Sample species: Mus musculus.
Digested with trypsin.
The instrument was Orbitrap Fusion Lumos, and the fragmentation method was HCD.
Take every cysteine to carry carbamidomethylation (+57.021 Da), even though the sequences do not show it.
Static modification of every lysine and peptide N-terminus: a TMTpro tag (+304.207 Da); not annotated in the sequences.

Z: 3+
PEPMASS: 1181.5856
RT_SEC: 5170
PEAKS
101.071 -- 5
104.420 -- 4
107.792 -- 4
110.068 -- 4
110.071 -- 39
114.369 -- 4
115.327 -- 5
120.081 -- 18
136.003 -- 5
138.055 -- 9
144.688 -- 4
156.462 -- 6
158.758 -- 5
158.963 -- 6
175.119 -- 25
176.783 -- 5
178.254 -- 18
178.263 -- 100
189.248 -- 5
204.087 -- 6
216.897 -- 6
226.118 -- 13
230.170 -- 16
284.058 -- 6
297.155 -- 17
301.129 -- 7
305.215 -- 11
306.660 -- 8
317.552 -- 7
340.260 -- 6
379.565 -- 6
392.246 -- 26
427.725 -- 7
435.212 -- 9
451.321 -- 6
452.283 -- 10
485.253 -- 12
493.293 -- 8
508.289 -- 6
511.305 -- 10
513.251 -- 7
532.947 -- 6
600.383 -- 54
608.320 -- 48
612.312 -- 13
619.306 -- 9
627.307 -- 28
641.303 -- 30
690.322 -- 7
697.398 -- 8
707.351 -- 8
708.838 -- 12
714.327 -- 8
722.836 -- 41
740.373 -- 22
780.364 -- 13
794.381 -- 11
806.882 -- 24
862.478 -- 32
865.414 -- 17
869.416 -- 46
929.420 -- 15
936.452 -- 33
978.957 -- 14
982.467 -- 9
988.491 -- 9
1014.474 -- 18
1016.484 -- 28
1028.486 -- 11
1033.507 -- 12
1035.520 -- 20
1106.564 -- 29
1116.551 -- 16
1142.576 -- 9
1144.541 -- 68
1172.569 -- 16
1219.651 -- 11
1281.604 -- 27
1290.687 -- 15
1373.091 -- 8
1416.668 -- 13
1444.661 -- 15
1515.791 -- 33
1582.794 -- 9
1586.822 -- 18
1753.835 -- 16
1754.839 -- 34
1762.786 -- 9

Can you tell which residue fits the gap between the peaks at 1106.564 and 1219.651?
The residue mass of leucine or isoleucine (L/I) is 113.084, which matches the gap of 113.087.

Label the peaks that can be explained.
  101.071 immonium Q
  110.071 immonium H
  120.081 immonium F
  175.119 y1
  226.118 int PQ
  297.155 int APQ
  301.129 int HY
  305.215 intact tag
  452.283 b1
  513.251 int PAMGGV
  612.312 b2
  641.303 b7++
  690.322 y7-NH3
  707.351 y7
  714.327 b8-NH3++
  722.836 b8++
  740.373 b3
  794.381 y8
  806.882 b10++
  865.414 y9
  869.416 b4
  929.420 b13++
  936.452 y10
  978.957 b14++
  988.491 a5
  1014.474 b15++
  1016.484 b5
  1035.520 y11
  1106.564 y12
  1116.551 a6
  1144.541 b6
  1219.651 y13
  1281.604 b7
  1290.687 y14
  1416.668 a8
  1444.661 b8
  1515.791 y16
  1586.822 y17

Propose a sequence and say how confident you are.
{"FCQEFQHYPAMGGVAPQALAVAASGPGSSFR": "99%"}

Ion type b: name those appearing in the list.
b1, b2, b3, b4, b5, b6, b7, b8, b10, b13, b14 and b15.

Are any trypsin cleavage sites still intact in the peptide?
Zero missed sites.

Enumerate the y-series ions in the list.
y1, y7, y8, y9, y10, y11, y12, y13, y14, y16 and y17.